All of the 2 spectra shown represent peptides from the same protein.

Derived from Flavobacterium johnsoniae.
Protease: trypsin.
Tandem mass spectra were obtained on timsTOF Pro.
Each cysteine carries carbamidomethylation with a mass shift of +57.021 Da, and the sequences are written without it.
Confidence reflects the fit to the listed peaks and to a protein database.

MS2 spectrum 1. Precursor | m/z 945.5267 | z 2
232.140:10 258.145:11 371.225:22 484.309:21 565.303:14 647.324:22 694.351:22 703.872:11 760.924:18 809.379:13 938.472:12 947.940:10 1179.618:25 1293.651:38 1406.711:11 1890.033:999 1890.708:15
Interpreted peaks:
232.140	y2 +GR
565.303	y5 +VYA
694.351	y6 +E
809.379	y7 +D
1179.618	y10 +LEK
1293.651	y11 +N
647.324	y11^2+
1406.711	y12 +L
703.872	y12^2+
258.145	b3 +SGI
371.225	b4 +I
484.309	b5 +I
1890.033	p
Rank 1: SGIIILNLEKDEVYAGR
Confidence: 99%

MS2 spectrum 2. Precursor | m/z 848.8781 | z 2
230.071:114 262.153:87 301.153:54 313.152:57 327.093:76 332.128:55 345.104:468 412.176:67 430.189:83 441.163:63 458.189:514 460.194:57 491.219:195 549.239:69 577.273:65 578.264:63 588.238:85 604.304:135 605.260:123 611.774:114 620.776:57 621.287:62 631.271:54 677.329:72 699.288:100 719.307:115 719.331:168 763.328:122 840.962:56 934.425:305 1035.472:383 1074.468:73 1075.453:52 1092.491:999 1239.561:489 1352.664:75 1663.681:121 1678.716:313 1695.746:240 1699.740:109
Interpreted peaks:
262.153	y2 +SR
491.219	y4 +ND
604.304	y5 +L
719.331	y6 +D
934.425	y8 +NT
1035.472	y9 +T
1092.491	y10 +G
1239.561	y11 +F
345.104	b3 +NDD
458.189	b4 +L
605.260	b5 +F
763.328	b7 +GT
611.774	y11-NH3^2+
327.093	b3-H2O
441.163	b4-NH3
588.238	b5-NH3
Rank 1: NDDLFGTNTDLNDSR
Confidence: 99%

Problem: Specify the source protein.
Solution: LPS-assembly protein LptD central domain-containing protein (SAMN05444388_10256, A0A1M5IDV9).

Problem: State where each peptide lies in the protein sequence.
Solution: SGIIILNLEKDEVYAGR (140-156), NDDLFGTNTDLNDSR (779-793).

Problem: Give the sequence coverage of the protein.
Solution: Coverage: 32 of 922 residues, 3%.